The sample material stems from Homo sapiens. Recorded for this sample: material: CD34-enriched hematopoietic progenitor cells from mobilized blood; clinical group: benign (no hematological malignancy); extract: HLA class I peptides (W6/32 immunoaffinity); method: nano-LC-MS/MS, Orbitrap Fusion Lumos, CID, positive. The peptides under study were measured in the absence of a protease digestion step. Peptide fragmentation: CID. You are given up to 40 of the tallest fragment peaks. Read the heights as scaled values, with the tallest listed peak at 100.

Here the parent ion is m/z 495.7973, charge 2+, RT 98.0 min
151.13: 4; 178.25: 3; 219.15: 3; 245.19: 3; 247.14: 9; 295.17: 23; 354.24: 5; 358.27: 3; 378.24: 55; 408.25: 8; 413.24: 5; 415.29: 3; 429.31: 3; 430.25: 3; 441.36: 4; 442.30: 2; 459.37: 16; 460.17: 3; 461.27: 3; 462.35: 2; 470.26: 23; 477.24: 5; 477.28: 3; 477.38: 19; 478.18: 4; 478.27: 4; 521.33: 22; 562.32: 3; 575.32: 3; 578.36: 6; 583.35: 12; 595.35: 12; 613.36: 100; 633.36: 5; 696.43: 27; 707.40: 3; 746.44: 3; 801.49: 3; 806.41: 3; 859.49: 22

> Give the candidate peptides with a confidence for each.
GLLGEIIYI
Probability: 90%
Could also be: ILGADIIYL, probability 5%

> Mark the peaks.
295.17	y2
408.25	y3
413.24	int(LLGE)
470.26	b5
521.33	y4
583.35	b6
696.43	b7
707.40	y6
859.49	b8
Probable co-eluting peptide: FLTTVAILL, charge 2, m/z 495.82; its peaks: y2 245.19, y3 358.27, y4 429.31, b5 562.32, b6 633.36, b7 746.44